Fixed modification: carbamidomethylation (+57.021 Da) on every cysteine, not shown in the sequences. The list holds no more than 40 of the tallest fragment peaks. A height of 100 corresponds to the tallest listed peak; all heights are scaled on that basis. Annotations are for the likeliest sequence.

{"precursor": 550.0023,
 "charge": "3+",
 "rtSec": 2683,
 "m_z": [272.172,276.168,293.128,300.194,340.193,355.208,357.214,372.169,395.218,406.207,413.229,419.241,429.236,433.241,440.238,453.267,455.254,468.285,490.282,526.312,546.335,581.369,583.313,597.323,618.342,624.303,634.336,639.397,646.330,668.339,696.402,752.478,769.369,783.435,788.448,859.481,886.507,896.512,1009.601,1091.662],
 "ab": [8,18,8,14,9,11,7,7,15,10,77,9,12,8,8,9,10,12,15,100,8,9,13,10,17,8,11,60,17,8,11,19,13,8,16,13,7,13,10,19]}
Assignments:
- y4, 526.31
- y3, 413.23
- y5, 639.40
- y6, 752.48
- y9, 1091.66
- y2, 276.17
- y3-H2O, 395.22
- b3, 300.19
- b8, 896.51
- KPEL internal, 468.29
- b4, 429.24
- b9, 1009.60
- y9++, 546.34
- b7, 783.44
- VEK internal, 357.21
Proposed sequence: SLVEKPELLLLHTR (confidence 99%)
Precursor mass error: +8.0 ppm
Matched intensity: 60%

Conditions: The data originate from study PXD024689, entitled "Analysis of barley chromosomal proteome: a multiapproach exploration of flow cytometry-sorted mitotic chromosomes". In terms of species, the sample is from Hordeum vulgare. Sample conditions: strain: Morex. Proteolytic enzyme: trypsin. Acquisition instrument: maXis.